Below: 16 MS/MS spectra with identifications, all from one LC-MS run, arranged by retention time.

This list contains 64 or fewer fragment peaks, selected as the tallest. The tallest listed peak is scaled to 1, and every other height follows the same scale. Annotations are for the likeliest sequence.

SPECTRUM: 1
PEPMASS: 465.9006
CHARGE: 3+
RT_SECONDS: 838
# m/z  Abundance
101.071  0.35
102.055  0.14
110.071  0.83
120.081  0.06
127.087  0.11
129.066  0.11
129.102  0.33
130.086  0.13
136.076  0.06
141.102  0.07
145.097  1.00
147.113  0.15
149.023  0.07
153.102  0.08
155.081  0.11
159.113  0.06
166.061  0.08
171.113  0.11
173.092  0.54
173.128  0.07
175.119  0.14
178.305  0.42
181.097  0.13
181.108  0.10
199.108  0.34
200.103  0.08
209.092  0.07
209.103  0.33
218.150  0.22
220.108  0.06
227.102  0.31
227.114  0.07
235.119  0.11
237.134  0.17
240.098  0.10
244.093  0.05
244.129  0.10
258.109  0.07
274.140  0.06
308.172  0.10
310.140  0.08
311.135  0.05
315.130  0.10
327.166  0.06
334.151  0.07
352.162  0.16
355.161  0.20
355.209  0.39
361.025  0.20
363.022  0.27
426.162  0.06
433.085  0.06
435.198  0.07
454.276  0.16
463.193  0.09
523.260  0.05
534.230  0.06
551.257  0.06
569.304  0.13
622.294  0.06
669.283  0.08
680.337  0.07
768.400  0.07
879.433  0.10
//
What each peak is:
ion	m/z
y1 +K	147.113
y2 +A	218.150
y3 +H	355.209
y4 +V	454.276
y5 +D	569.304
y7 +AQ	768.400
b2 +TA	173.092
b3 +T	274.140
y1-H2O	129.102
y1-NH3	130.086
y6-NH3	680.337
y8-NH3	879.433
b2-H2O	155.081
a2	145.097
int VHA	308.172
int AQD	315.130
int DVH	352.162
int PEQ	355.161
int PEQAQD	669.283
imm Q	101.071
imm E	102.055
imm H	110.071
Assignment: TATPEQAQDVHAK - secure
PTMs: none; Precursor neutral mass: 1394.680 Da

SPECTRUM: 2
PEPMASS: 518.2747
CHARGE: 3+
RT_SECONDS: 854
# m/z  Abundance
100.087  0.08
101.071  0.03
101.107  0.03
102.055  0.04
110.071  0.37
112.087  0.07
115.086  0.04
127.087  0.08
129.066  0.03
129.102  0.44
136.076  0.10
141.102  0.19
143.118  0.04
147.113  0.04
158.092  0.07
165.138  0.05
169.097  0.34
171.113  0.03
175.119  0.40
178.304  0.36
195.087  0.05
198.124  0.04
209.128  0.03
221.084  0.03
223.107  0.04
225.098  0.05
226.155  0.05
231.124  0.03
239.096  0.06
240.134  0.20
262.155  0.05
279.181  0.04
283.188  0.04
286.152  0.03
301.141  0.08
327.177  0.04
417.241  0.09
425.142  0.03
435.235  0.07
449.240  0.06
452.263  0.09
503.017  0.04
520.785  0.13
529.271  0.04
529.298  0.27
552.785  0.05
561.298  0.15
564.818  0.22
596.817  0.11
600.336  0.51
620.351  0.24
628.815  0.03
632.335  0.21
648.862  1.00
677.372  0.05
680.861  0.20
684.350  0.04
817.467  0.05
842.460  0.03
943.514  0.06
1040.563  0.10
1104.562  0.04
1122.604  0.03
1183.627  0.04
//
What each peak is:
ion	m/z
y1 +R	175.119
y6	684.350
y11^2	628.815
b2 +KP	226.155
b8^2	435.235
y1-NH3	158.092
y4-CH4SO	452.263
y6-CH4SO	620.351
y11-CH4SO^2	596.817
b2-NH3	209.128
b3-H2O	279.181
a1	101.107
imm R-NH3	112.087
Assignment: KPAAPTM[Oxidation]RPAPPM[Oxidation]R - probable
PTMs: oxidation on M7 and oxidation on M13; Precursor neutral mass: 1551.802 Da

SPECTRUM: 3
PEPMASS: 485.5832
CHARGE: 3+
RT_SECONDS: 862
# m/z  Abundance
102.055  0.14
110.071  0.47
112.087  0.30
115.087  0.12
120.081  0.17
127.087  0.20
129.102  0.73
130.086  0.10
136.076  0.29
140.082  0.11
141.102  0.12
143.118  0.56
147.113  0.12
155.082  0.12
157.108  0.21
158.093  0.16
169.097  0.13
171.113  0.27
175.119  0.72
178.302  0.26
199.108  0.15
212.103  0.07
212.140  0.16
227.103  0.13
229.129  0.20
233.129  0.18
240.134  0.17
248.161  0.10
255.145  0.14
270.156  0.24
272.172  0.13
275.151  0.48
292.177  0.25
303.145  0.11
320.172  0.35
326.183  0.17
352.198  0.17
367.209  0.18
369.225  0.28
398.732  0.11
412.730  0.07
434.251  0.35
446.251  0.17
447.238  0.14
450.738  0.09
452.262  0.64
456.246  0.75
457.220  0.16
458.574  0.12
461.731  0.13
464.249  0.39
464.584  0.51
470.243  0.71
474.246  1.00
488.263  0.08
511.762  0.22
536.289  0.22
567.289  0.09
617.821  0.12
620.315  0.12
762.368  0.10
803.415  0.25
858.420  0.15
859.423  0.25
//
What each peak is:
ion	m/z
y1 +R	175.119
y2 +P	272.172
y3 +P	369.225
b2 +RY	320.172
b4 +PG	474.246
b7^2 +PPR	412.730
b8^2 +D	470.243
y1-H2O	157.108
y1-NH3	158.093
y2-NH3	255.145
y3-NH3	352.198
y4-CH4SO	452.262
y5-CH4SO	567.289
b2-NH3	303.145
b4-NH3	457.220
b8-NH3^2	461.731
a2	292.177
a4	446.251
parent-CH4SO^3	464.249
int PGPPRD	620.315
imm R-NH3	112.087
imm Y	136.076
parent-CH4SO^3 13C	464.584
Assignment: RYPGPPRDM[Oxidation]PPR - secure
PTMs: oxidation on M9; Precursor neutral mass: 1453.728 Da

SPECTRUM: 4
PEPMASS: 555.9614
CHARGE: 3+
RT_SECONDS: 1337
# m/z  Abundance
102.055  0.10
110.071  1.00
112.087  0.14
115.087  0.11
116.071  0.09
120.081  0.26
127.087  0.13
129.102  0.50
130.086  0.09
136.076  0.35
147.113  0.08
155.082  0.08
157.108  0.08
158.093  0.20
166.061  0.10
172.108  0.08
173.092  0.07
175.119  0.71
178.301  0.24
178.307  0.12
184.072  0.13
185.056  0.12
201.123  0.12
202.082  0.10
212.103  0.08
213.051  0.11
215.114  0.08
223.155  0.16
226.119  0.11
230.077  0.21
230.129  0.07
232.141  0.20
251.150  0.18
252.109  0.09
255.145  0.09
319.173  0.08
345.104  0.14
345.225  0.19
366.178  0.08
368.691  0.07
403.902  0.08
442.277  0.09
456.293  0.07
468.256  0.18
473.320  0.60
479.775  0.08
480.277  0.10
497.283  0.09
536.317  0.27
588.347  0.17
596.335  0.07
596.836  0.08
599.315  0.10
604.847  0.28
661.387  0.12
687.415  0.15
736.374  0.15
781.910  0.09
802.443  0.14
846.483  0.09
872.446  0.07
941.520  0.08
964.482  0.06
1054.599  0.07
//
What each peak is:
ion	m/z
y1 +R	175.119
y2 +G	232.141
y3 +I	345.225
y4 +K	473.320
y5 +D	588.347
y6 +V	687.415
y7 +D	802.443
y8^2 +R	479.775
y9^2 +L	536.317
y10^2 +H	604.847
y11^2 +I	661.387
b2 +ND	230.077
b3 +D	345.104
y1-H2O	157.108
y1-NH3	158.093
y2-NH3	215.114
y4-NH3	456.293
y8-NH3	941.520
y9-NH3	1054.599
y10-NH3^2	596.335
b2-NH3	213.051
a2	202.082
int IH-CO	223.155
int IH	251.150
int DIH	366.178
imm H	110.071
imm R-NH3	112.087
y8^2 13C	480.277
y10-NH3^2 13C	596.836
Assignment: NDDIHLRDVDKIGR - secure
PTMs: none; Precursor neutral mass: 1664.862 Da

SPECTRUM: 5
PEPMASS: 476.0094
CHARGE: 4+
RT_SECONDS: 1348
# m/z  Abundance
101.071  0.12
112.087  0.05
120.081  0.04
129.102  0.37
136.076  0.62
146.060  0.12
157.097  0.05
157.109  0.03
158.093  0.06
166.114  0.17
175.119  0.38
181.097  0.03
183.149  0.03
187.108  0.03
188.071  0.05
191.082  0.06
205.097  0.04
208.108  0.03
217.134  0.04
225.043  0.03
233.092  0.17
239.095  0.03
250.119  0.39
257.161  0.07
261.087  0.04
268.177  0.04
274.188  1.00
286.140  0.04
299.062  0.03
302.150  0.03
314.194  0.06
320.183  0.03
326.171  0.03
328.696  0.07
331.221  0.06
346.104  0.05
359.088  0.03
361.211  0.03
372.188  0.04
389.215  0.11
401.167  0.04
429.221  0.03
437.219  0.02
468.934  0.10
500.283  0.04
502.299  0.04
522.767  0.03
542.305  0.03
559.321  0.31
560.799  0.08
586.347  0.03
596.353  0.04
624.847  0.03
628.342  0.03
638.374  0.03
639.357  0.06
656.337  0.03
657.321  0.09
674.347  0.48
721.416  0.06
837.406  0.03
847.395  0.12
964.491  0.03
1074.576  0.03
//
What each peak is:
ion	m/z
y1 +R	175.119
y2 +R	331.221
y2^2	166.114
y5^2 +PLD	328.696
y9^2	560.799
y11^3 +KR	468.934
b2 +GV	157.097
y1-H2O	157.109
y1-NH3	158.093
y2-NH3	314.194
y3-NH3	429.221
y4-NH3	542.305
y5-H2O	638.374
y5-NH3	639.357
y5-NH3^2	320.183
a2	129.102
a3	257.161
int FG	205.097
int PFG	302.150
int PLD	326.171
imm Q	101.071
imm R-NH3	112.087
imm F	120.081
imm Y	136.076
Assignment: GVQPDKRPFGYPLDRR - probable
PTMs: none; Precursor neutral mass: 1900.008 Da

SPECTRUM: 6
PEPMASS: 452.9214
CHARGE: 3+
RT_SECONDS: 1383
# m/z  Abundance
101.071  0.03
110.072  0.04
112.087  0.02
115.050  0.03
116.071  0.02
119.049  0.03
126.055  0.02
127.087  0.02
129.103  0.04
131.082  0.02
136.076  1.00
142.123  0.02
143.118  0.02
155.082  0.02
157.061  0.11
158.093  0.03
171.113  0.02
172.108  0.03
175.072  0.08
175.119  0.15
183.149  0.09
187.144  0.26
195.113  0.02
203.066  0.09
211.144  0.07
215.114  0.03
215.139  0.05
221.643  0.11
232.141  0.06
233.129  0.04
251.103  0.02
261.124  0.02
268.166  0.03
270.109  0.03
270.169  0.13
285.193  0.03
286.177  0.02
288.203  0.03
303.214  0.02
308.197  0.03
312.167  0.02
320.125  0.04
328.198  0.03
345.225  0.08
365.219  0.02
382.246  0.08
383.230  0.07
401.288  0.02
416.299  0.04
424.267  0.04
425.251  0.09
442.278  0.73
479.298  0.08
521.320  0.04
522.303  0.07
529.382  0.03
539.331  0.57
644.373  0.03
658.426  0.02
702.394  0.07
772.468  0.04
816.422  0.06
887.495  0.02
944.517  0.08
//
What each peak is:
ion	m/z
y2 +RK	303.214
y3 +I	416.299
y4 +I	529.382
y5 +E	658.426
y6 +N	772.468
y7 +D	887.495
y8 +G	944.517
b2 +TL	215.139
y1-H2O	129.103
a2	187.144
imm R-NH3	112.087
Assignment: TLTPGDNEIIRK - probable
PTMs: none; Precursor neutral mass: 1355.742 Da

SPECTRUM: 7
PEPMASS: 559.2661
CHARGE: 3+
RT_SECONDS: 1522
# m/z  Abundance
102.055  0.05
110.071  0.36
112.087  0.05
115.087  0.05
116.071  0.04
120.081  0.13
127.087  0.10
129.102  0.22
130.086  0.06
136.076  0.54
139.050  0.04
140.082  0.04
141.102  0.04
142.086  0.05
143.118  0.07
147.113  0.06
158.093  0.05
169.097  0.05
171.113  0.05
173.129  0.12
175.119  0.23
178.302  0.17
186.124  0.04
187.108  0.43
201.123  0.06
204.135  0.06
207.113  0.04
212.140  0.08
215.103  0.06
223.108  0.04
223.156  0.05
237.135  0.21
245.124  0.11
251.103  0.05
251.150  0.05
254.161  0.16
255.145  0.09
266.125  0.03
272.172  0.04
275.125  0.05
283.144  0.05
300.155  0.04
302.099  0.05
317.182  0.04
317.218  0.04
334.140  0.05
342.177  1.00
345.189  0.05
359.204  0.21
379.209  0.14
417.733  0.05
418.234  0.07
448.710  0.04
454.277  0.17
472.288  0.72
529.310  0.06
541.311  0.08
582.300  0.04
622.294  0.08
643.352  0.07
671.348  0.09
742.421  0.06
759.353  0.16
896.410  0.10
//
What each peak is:
ion	m/z
y1 +R	175.119
y3 +GF	379.209
y5 +QD	622.294
y6 +H	759.353
y7 +H	896.410
y7^2	448.710
b2 +DV	215.103
y1-NH3	158.093
a2	187.108
imm H	110.071
imm R-NH3	112.087
imm F	120.081
imm Y	136.076
Assignment: DVTSYTLHHQDGFR - probable
PTMs: none; Precursor neutral mass: 1674.776 Da

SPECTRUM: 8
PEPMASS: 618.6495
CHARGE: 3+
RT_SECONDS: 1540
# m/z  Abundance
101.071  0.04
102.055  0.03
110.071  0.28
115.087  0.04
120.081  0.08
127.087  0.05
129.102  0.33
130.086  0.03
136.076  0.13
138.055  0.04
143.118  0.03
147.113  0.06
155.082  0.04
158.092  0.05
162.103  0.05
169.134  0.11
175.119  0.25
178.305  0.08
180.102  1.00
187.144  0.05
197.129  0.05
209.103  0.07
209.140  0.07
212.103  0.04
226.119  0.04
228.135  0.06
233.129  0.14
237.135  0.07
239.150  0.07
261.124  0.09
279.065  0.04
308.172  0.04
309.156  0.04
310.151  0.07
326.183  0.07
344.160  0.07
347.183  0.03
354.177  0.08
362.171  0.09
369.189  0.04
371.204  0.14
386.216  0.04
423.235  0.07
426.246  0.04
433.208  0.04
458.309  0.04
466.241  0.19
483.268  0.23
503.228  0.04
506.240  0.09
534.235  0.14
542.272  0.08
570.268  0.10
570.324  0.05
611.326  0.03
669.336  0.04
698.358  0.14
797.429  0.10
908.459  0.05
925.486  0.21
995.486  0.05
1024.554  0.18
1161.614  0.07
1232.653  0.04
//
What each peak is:
ion	m/z
y1 +R	175.119
y3 +PN	386.216
y4 +P	483.268
y5 +Q	611.326
y6 +S	698.358
y7 +V	797.429
y8 +Q	925.486
y9 +V	1024.554
y10 +H	1161.614
y11 +A	1232.653
b2 +LM[Oxidation]	261.124
y1-NH3	158.092
y3-NH3	369.189
y4-NH3	466.241
y8-NH3	908.459
b2-CH4SO	197.129
b4-H2O	503.228
a2	233.129
int AHV	308.172
int PPN	309.156
int TAH	310.151
int PYT-H2O	344.160
int PYT	362.171
int PYTA	433.208
int PYTAH	570.268
int PYTAHV	669.336
imm Q	101.071
imm H	110.071
imm Y	136.076
Assignment: LM[Oxidation]PYTAHVQVSQPPNR - secure
PTMs: oxidation on M2; Precursor neutral mass: 1852.927 Da

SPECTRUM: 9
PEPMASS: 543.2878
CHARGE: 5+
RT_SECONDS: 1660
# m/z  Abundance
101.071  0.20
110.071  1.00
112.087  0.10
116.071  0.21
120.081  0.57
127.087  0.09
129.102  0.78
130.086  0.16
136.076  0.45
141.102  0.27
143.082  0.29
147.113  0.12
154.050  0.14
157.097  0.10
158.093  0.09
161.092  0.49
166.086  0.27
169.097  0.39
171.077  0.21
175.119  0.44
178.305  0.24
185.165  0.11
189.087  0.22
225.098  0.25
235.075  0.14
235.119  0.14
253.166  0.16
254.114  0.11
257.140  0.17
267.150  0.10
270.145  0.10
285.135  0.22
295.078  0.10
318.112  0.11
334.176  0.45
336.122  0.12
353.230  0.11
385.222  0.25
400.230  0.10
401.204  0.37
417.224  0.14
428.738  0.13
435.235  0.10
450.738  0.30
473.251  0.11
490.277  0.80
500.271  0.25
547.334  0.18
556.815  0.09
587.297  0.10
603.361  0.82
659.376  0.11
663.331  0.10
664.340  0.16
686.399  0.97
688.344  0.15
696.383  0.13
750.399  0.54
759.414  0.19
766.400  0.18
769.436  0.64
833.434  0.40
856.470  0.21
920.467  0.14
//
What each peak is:
ion	m/z
y1 +K	147.113
y6	766.400
b2 +HS	225.098
b4 +PL	435.235
b6 +TQ	664.340
b7^2 +H	401.204
b8^2 +V	450.738
b9^2 +V	500.271
b10^2 +L	556.815
y1-H2O	129.102
y1-NH3	130.086
y2-NH3^2	116.071
b4-H2O	417.224
imm Q	101.071
imm H	110.071
imm F	120.081
imm Y	136.076
Assignment: HSPLTQHVVLPAM[Oxidation]YEVKPHHFTK - probable
PTMs: oxidation on M13; Precursor neutral mass: 2711.403 Da
Probable second peptide in the scan: TSM[Oxidation]M[Oxidation]IRPAF (2+, m/z 543.26): y1 166.086, b2 189.087, y3 334.176, b3 336.122, y4 490.277, y5 603.361, y6 750.399

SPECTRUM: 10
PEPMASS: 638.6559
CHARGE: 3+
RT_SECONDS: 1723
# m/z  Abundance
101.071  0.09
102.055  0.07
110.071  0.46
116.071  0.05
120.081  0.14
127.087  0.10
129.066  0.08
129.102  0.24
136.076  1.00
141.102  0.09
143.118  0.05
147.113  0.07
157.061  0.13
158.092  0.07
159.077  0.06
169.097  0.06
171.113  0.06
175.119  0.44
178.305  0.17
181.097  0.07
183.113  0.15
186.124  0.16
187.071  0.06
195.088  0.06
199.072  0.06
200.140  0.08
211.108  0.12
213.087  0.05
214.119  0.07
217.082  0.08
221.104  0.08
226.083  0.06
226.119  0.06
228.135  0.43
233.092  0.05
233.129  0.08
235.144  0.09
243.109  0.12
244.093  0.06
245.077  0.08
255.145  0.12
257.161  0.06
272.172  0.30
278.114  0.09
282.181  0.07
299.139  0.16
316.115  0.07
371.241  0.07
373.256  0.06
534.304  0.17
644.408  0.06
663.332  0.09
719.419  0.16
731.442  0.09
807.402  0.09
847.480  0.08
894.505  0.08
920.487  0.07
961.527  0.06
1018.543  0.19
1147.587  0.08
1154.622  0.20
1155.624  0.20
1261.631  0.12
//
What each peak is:
ion	m/z
y1 +R	175.119
y2 +P	272.172
y3 +V	371.241
y3^2	186.124
y4 +Y	534.304
y6 +GK	719.419
y7 +Q	847.480
y8 +N	961.527
y9 +G	1018.543
y10 +E	1147.587
y11 +N	1261.631
b2 +IN	228.135
y1-NH3	158.092
y2-NH3	255.145
b2-NH3	211.108
a2	200.140
int EG-CO	159.077
int EG	187.071
int NV	214.119
int NE-H2O	226.083
int NQ	243.109
int NE	244.093
int YN	278.114
imm Q	101.071
imm E	102.055
imm Y	136.076
Assignment: INVYYNEGNQGKYVPR - secure
PTMs: none; Precursor neutral mass: 1912.946 Da

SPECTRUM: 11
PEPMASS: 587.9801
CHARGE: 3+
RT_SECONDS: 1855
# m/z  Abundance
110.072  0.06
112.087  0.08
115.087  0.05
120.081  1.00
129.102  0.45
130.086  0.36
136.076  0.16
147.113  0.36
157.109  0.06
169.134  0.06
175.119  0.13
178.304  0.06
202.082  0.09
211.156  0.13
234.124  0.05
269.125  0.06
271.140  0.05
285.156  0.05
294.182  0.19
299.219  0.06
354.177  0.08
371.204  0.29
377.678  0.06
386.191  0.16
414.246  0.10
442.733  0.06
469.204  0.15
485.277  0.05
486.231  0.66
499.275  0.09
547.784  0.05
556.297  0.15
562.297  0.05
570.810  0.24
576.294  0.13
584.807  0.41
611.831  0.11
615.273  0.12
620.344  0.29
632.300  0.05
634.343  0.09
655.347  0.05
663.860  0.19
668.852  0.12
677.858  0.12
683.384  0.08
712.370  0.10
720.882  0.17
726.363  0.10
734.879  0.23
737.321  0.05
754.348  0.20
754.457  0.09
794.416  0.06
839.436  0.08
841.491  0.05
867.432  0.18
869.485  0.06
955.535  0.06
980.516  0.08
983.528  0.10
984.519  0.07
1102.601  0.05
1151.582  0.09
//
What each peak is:
ion	m/z
y1 +K	147.113
y2 +F	294.182
b3 +RVD	371.204
b4 +D	486.231
b5 +E	615.273
b6^2 +R	386.191
b7^2 +I	442.733
b8^2 +I	499.275
b9^2 +N	556.297
b10^2 +G	584.807
b11^2 +V	634.343
b12^2 +S	677.858
b13^2 +N	734.879
y1-H2O	129.102
y1-NH3	130.086
y14-H2O^2	794.416
b2-NH3^2	120.081
b3-NH3	354.177
b4-NH3	469.204
b6-NH3	754.348
b6-NH3^2	377.678
b7-NH3	867.432
b8-NH3	980.516
b9-NH3^2	547.784
b10-NH3	1151.582
b10-NH3^2	576.294
b12-H2O^2	668.852
b13-NH3^2	726.363
int SN	202.082
int NGV	271.140
int ING	285.156
imm R-NH3	112.087
Assignment: RVDDERIINGVSNFK - secure
PTMs: none; Precursor neutral mass: 1760.918 Da

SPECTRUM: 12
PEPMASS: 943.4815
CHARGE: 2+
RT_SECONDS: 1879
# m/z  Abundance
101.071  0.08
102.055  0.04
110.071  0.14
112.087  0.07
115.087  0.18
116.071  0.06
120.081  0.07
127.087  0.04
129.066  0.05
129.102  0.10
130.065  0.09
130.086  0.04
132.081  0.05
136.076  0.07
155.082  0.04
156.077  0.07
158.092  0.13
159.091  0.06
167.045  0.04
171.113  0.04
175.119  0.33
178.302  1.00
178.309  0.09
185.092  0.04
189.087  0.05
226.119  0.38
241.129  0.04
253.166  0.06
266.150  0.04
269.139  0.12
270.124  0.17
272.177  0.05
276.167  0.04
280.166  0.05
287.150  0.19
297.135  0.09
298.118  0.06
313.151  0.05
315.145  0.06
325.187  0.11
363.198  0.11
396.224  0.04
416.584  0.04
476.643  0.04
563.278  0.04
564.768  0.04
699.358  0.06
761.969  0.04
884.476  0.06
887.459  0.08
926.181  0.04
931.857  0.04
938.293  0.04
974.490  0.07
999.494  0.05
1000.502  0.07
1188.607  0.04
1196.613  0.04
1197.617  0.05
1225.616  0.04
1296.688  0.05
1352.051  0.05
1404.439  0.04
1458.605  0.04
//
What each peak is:
ion	m/z
y1 +R	175.119
y2 +T	276.167
y3 +S	363.198
y5 +AE	563.278
y8 +PQV	887.459
y9 +S	974.490
b2 +QW	315.145
b5 +LRD	699.358
b8 +NVS	999.494
y1-NH3	158.092
b2-H2O	297.135
b2-NH3	298.118
a1	101.071
a2	287.150
int SPQ	313.151
int PQV	325.187
int PQVA	396.224
imm E	102.055
imm R-NH3	112.087
imm W	159.091
b8 13C	1000.502
Assignment: QWLRDNVSPQVAESTR - secure
PTMs: none; Precursor neutral mass: 1884.948 Da

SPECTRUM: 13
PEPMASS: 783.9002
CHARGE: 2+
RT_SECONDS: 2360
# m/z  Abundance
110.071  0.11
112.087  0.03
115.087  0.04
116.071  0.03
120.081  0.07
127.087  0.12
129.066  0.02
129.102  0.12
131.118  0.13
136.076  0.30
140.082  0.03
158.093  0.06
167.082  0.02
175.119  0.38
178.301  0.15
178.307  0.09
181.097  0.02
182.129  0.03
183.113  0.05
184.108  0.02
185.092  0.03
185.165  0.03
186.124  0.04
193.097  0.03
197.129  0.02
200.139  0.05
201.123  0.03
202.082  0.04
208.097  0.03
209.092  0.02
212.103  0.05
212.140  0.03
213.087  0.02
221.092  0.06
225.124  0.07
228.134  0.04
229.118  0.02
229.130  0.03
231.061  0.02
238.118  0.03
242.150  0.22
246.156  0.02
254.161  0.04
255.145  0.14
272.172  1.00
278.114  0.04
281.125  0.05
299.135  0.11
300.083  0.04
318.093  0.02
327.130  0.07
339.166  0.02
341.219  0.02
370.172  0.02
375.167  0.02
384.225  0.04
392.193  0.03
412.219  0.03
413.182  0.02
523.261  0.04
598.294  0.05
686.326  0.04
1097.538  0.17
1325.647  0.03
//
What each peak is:
ion	m/z
y1 +R	175.119
y2 +A	246.156
y5 +GGY	523.261
y6 +Y	686.326
y10	1097.538
y12 +VE	1325.647
b2 +IQ	242.150
b3 +V	341.219
y1-NH3	158.093
y2-NH3	229.130
y3-NH3	392.193
b2-NH3	225.124
int YGG	278.114
int PSN-H2O	281.125
int PSN	299.135
int PSNI	412.219
imm R-NH3	112.087
imm Y	136.076
Assignment: IQVEPSNIYGGYAR - secure
PTMs: none; Precursor neutral mass: 1565.786 Da

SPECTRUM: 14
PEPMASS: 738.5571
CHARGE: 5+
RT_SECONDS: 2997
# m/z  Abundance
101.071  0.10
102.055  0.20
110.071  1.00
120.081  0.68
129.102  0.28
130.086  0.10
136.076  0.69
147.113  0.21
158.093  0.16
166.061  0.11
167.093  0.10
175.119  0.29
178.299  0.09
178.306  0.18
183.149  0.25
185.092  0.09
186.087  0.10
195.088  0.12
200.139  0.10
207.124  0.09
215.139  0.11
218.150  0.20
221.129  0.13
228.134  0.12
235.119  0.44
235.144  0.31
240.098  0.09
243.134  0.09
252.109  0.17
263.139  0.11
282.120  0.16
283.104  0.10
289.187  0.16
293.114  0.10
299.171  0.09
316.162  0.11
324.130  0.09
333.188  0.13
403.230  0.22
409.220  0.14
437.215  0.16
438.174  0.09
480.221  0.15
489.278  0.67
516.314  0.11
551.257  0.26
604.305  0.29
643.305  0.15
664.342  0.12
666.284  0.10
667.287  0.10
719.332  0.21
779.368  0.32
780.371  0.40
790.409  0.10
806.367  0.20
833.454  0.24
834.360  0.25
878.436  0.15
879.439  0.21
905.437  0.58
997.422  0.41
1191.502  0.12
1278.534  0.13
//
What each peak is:
ion	m/z
y1 +R	175.119
y3 +SA	333.188
y5 +GV	489.278
y6 +D	604.305
y7 +D	719.332
y8 +D	834.360
y9 +Y	997.422
y11 +GH	1191.502
y12 +S	1278.534
b2 +VY	263.139
b6	790.409
b7 +D	905.437
y1-NH3	158.093
y3-NH3	316.162
a2	235.144
int GH-CO	167.093
int GH	195.088
int PH-CO	207.124
int EI-CO	215.139
int PH	235.119
int EI	243.134
int SGH	282.120
int YE	293.114
imm Q	101.071
imm E	102.055
imm H	110.071
imm F	120.081
imm Y	136.076
Assignment: VYEEIRDPHLKELSQTFDPLSGHYDDDGVSAR - probable
PTMs: none; Precursor neutral mass: 3687.749 Da
Probable second peptide in the scan: LGEHNIDVLEGNEQFINAAK (3+, m/z 737.71): y1 147.113, y2 218.150, y3 289.187, y4 403.230, b4 437.215, y5 516.314, b5 551.257, b6 664.342, b7 779.368, b8 878.436

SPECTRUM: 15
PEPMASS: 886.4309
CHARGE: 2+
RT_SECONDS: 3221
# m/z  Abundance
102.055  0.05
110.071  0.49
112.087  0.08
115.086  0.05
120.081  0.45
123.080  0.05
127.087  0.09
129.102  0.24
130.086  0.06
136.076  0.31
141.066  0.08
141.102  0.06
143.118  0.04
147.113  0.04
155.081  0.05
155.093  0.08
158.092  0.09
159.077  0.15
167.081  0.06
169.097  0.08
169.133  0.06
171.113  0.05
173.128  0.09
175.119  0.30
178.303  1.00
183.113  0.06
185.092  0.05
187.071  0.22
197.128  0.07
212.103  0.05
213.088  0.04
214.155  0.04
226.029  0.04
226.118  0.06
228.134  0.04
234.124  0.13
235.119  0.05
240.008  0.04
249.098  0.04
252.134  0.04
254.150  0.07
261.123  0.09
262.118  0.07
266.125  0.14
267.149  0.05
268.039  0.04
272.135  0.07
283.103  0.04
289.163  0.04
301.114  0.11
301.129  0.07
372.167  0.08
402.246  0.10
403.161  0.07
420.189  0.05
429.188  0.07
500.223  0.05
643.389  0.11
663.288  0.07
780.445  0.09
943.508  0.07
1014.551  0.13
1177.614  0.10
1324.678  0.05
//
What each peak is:
ion	m/z
y1 +R	175.119
y2 +N	289.163
y3 +L	402.246
y5 +QL	643.389
y6 +H	780.445
y7 +Y	943.508
y8 +A	1014.551
y9 +Y	1177.614
y10 +F	1324.678
b2 +GE	187.071
b3 +N	301.114
y1-NH3	158.092
y2-NH3	272.135
b3-H2O	283.103
a2	159.077
int LN	228.134
int NF-CO	234.124
int NF	262.118
int HQ	266.125
int YH	301.129
int AYH	372.167
int YHQ	429.188
int AYHQ	500.223
imm E	102.055
imm H	110.071
imm R-NH3	112.087
imm F	120.081
imm Y	136.076
Assignment: GENFFYAYHQLLNR - secure
PTMs: none; Precursor neutral mass: 1770.847 Da

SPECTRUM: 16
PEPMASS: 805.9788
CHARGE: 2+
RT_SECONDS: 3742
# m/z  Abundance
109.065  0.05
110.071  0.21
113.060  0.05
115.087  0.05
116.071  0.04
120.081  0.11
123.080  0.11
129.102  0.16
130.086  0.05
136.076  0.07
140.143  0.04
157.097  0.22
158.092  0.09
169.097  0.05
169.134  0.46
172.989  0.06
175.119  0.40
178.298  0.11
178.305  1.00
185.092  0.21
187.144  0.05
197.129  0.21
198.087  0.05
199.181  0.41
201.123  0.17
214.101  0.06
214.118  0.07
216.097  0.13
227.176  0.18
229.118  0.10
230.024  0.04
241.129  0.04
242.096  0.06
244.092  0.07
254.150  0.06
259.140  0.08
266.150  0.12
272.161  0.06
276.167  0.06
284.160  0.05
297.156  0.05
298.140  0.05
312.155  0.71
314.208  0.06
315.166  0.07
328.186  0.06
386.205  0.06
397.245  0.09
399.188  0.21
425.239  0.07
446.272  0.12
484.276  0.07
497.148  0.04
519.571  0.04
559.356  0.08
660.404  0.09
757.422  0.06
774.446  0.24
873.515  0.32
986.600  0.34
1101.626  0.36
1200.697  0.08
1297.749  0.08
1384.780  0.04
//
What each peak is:
ion	m/z
y1 +R	175.119
y2 +T	276.167
y4 +GL	446.272
y5 +L	559.356
y6 +T	660.404
y7 +N	774.446
y8 +V	873.515
y9 +I	986.600
y10 +D	1101.626
y11 +V	1200.697
y12 +P	1297.749
y13 +S	1384.780
b2 +LL	227.176
b3 +S	314.208
y1-NH3	158.092
y2-NH3	259.140
y7-NH3	757.422
a2	199.181
int TLG-H2O	254.150
int SPV-H2O	266.150
int TLG	272.161
int SPV	284.160
int VNT-H2O	297.156
int PVD	312.155
int VNT	315.166
int VDI	328.186
int NTLG	386.205
int LSPV	397.245
int SPVD	399.188
int PVDI	425.239
Assignment: LLSPVDIVNTLGLTR - secure
PTMs: none; Precursor neutral mass: 1609.943 Da

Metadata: The biological material was derived from Scylla paramamosain. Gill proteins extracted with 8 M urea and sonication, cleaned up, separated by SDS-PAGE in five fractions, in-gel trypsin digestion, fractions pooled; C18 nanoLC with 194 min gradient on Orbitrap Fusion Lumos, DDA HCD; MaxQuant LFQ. The protease used was trypsin. Spectra from Orbitrap Fusion Lumos, fragmentation method HCD.